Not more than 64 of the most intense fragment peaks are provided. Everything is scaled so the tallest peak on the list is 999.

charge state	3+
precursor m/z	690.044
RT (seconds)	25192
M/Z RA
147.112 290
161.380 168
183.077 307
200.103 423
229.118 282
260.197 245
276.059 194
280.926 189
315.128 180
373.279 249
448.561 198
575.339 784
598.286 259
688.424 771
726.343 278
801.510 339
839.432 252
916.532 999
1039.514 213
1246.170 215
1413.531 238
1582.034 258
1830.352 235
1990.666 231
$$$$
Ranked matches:
#1 AQDPSVQLEALDILSDILK (99%)
Modified residues: none | Elemental formula: C91H154N22O32 | Calculated mass: 2067.1100 Da | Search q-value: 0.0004 | Protein: TATA-binding protein interacting (TIP20) domain-containing protein (TRIADDRAFT_51005, B3SA82) | Location: 142-160 | Residues whose order the peaks leave open: A1-Q2, P4-V6, E9-A10, S15-D16
Fragment ions:
  147.11 y1+
  183.08 b2-NH3+
  200.10 b2+
  229.12 internal-LD
  260.20 y2+
  315.13 b3+
  373.28 y3+
  575.34 y5+
  598.29 b6+
  688.42 y6+
  726.34 b7+
  801.51 y7+
  839.43 b8+
  916.53 y8+
  1039.51 b10+

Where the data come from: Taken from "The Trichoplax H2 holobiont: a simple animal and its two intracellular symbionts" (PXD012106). The sample under study is from Trichoplax sp. H2. Sample details: material: whole animals. Cleaved with trypsin. Precursors were fragmented using HCD; instrument: Q Exactive.